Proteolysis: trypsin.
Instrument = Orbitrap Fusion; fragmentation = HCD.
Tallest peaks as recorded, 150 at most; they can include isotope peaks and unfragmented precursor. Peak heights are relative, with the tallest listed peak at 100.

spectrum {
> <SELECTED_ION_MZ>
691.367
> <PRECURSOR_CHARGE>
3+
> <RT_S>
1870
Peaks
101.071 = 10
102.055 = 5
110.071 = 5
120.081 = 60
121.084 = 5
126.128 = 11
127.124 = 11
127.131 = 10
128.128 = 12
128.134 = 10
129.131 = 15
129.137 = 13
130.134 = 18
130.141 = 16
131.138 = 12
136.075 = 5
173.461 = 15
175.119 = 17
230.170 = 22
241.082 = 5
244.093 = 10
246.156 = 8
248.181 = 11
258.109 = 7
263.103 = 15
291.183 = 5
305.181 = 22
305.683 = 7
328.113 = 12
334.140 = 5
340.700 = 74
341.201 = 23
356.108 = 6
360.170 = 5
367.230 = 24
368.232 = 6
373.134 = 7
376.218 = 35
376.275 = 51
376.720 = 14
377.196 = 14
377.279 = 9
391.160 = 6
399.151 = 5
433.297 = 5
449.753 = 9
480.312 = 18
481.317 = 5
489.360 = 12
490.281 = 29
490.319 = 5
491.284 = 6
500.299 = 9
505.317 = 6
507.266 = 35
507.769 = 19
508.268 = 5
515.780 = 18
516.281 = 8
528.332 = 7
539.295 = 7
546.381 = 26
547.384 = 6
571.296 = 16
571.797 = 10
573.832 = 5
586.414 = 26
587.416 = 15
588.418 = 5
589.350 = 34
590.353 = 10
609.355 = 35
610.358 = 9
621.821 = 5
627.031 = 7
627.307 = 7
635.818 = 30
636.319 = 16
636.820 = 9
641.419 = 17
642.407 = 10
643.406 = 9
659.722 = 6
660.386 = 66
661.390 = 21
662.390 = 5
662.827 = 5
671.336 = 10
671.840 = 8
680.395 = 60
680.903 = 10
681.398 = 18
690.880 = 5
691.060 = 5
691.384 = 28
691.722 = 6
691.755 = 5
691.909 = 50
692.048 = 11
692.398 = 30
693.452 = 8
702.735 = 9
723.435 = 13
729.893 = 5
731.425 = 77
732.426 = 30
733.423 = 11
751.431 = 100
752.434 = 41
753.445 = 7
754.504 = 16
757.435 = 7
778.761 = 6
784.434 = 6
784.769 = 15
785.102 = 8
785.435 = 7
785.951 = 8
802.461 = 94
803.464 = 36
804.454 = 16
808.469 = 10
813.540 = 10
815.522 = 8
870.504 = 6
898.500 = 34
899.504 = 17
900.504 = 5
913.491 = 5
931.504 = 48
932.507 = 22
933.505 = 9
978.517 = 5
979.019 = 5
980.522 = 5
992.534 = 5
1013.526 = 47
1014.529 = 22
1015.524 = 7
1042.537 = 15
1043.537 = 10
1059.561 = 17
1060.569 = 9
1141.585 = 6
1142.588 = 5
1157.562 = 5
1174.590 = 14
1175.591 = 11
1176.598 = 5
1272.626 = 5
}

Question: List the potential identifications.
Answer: [+229.1629]-HIEAAFDQEAAAVLMAR, probability 99%

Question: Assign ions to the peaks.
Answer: 751.431 is b_5 | 802.461 is y_8 | 731.425 is y_7 | 340.700 is b_4^2 | 660.386 is y_6 | 120.081 is F immonium | 680.395 is b_4 | 931.504 is y_9 | 1013.526 is b_7 | 752.434 is b_5 iso1 | 803.464 is y_8 iso1 | 507.266 is b_7^2 | 376.218 is b_5^2 | 609.355 is b_3 | 898.500 is b_6 | 589.350 is y_5 | 635.818 is b_9^2 | 732.426 is y_7 iso1 | 490.281 is y_4 | 367.230 is b_1 | 341.201 is b_4^2 iso1 | 305.181 is b_3^2 | 1014.529 is b_7 iso1 | 932.507 is y_9 iso1 | 230.170 is tag ion | 661.390 is y_6 iso1 | 507.769 is b_7^2 iso1 | 681.398 is b_4 iso1 | 480.312 is b_2 | 130.134 is tag reporter | 899.504 is b_6 iso1 | 175.119 is y_1 | 1059.561 is y_10 | 130.141 is tag reporter | 636.319 is b_9^2 iso1 | 571.296 is b_8^2 | 1042.537 is y_10-NH3 | 263.103 is int(FD) | 129.131 is tag reporter | 376.720 is b_5^2 iso1 | 377.196 is y_3 | 1174.590 is y_11 | 129.137 is tag reporter | 723.435 is a_5 | 131.138 is tag reporter | 128.128 is tag reporter | 126.128 is tag reporter | 127.124 is tag reporter | 1175.591 is y_11 iso1 | 590.353 is y_5 iso1 | 128.134 is tag reporter | 244.093 is int(DQ) | 671.336 is b_10^2 | 127.131 is tag reporter | 1043.537 is y_10-NH3 iso1 | 571.797 is b_8^2 iso1 | 101.071 is Q immonium | 1060.569 is y_10 iso1 | 933.505 is y_9 iso2 | 610.358 is b_3 iso1 | 636.820 is b_9^2 iso2 | 449.753 is b_6^2 | 246.156 is y_2 | 671.840 is b_10^2 iso1 | 305.683 is b_3^2 iso1 | 373.134 is int(DQE) | 627.307 is b_9-NH3^2 | 258.109 is int(QE) | 1015.524 is b_7 iso2 | 1141.585 is b_8 | 491.284 is y_4 iso1 | 391.160 is int(FDQ) | 870.504 is a_6 | 368.232 is b_1 iso1 | 360.170 is y_3-NH3 | 508.268 is b_7^2 iso2 | 1157.562 is y_11-NH3 | 334.140 is int(AFD) | 1142.588 is b_8 iso1 | 913.491 is y_9-H2O | 662.390 is y_6 iso2 | 900.504 is b_6 iso2 | 102.055 is E immonium | 1176.598 is y_11 iso2 | 662.827 is b_10-NH3^2 | 121.084 is F immonium iso1 | 481.317 is b_2 iso1 | 110.071 is H immonium

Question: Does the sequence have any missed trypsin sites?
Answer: The peptide contains none.

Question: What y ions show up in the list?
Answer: y1, y2, y3, y4, y5, y6, y7, y8, y9, y10 and y11.

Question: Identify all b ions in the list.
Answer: b1, b2, b3, b4, b5, b6, b7, b8, b9 and b10.